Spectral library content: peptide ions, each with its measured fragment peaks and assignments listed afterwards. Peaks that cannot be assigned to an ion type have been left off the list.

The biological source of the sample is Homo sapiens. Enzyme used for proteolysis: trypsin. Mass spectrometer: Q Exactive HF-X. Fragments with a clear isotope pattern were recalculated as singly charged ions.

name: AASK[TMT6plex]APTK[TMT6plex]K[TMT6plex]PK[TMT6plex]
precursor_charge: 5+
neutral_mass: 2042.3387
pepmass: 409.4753
ions:
  115.09: 18  # a(2)
  143.08: 12  # b(2)
  212.10: 5  # b(3)-H2O
  230.17: 63  # intact tag
  376.28: 16  # y(1)
  569.36: 6  # b(4)-H2O
  1288.89: 7  # y(5)
  1385.95: 100  # y(6)
  1456.99: 32  # y(7)
  1901.28: 29  # y(9)
ID confidence: 0.98

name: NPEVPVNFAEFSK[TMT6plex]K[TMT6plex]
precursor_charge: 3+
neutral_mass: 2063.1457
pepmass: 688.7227
ions:
  102.06: 9  # E immonium
  120.08: 40  # F immonium
  184.11: 4  # a(2)
  195.08: 29  # b(2)-NH3
  212.10: 48  # b(2)
  230.17: 100  # intact tag
  311.17: 19  # int(PVN)
  323.14: 7  # b(3)-H2O
  324.12: 31  # b(3)-NH3
  326.17: 6  # int(PEV)
  341.15: 39  # b(3)
  376.28: 37  # y(1)
  423.19: 4  # b(4)-NH3
  706.41: 6  # y(8)-NH3++
  733.54: 4  # y(2)
  820.57: 7  # y(3)
  967.64: 11  # y(4)
  1096.68: 12  # y(5)
  1167.72: 20  # y(6)
  1314.79: 13  # y(7)
  1428.83: 23  # y(8)
  1527.90: 10  # y(9)
ID confidence: 0.99

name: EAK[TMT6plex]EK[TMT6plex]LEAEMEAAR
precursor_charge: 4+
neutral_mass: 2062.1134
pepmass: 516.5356
ions:
  102.06: 29  # a(1)
  104.05: 7  # M immonium
  158.09: 11  # y(1)-NH3
  173.09: 15  # a(2)
  175.12: 37  # y(1)
  183.08: 11  # b(2)-H2O
  201.09: 10  # b(2)
  229.13: 7  # y(2)-NH3
  230.17: 100  # intact tag
  246.16: 6  # y(2)
  317.19: 23  # y(3)
  446.24: 23  # y(4)
  540.34: 18  # b(3)-H2O
  577.28: 26  # y(5)
  688.31: 5  # y(6)-H2O
  706.32: 10  # y(6)
  777.36: 19  # y(7)
  844.57: 16  # int(K[TMT6plex]EK[TMT6plex])
  906.40: 10  # y(8)
  915.61: 14  # int(AK[TMT6plex]EK[TMT6plex])
  1016.65: 8  # a(5)
  1026.64: 23  # b(5)-H2O
  1044.65: 22  # b(5)
  1129.74: 9  # a(6)
  1139.72: 7  # b(6)-H2O
  1157.73: 10  # b(6)
  1258.79: 6  # a(7)
  1268.77: 8  # b(7)-H2O
  1286.78: 15  # b(7)
  1357.82: 5  # b(8)
  1486.86: 7  # b(9)
ID confidence: 0.99